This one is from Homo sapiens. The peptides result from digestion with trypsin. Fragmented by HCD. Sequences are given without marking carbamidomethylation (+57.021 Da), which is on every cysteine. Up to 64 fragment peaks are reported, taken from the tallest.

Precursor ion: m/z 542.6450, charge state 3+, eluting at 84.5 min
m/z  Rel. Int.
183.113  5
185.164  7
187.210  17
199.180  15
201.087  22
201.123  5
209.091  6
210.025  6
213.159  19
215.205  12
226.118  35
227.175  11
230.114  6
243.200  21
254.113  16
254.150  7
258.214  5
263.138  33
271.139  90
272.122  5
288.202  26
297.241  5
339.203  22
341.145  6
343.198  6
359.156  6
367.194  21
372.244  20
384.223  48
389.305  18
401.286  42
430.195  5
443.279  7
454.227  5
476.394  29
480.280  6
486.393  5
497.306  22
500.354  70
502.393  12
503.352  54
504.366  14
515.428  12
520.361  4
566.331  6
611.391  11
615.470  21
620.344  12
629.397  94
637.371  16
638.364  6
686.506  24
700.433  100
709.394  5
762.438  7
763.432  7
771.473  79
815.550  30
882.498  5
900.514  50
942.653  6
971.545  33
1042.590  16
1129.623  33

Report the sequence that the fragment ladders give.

The neutral mass is 1624.913 Da for the 3+ precursor at m/z 542.6450.

y-ion series, C-terminus onward, starting at 19.018 (water plus a proton):
y2 288.202: +269.184 = maybe L/I + R; order not shown
y3 401.286: +113.084 = L/I
y4 500.354: +99.068 = V
y5 629.397: +129.043 = E
y6 700.433: +71.036 = A
y7 771.473: +71.040 = A
y8 900.514: +129.041 = E
y9 971.545: +71.031 = A
y10 1042.590: +71.045 = A
y11 1129.623: +87.033 = S
Beyond the last y ion, up to the whole peptide (MH+): 496.30 = an unassigned stretch

b ladder, starting at 1.007 for a proton, read from the N-terminus:
b2 271.139: +270.132 = maybe N + R; order not shown
b3 384.223: +113.084 = L/I
b4 497.306: +113.083 = L/I

Putting the steps together: (270.132 Da)LLSAAEAAEVL(269.184 Da). This is not a full sequence. Any L could be I.

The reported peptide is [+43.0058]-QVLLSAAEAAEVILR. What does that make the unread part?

[+43.0058]-QV accounts for the 270.132 gap (calc. 270.133).
LR accounts for the 269.184 gap (calc. 269.185).
Total: 1624.915 Da calculated, 1624.913 Da from the precursor.

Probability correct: 99%
Fragment assignments: 183.113 [int LS-H2O], 185.164 [int VL-CO], 199.180 [int LL-CO], 201.087 [int AE], 201.123 [int LS], 213.159 [int VL], 227.175 [int LL], 230.114 [int SAA], 254.113 [b2-NH3], 271.139 [b2], 272.122 [int AAE], 288.202 [y2], 343.198 [int LSAA], 359.156 [int SAAE], 367.194 [b3-NH3], 384.223 [b3], 401.286 [y3], 480.280 [b4-NH3], 497.306 [b4], 500.354 [y4], 566.331 [b5-H2O], 611.391 [y5-H2O], 629.397 [y5], 637.371 [b6-H2O], 700.433 [y6], 709.394 [b7-NH3], 771.473 [y7], 882.498 [y8-H2O], 900.514 [y8], 971.545 [y9], 1042.590 [y10], 1129.623 [y11]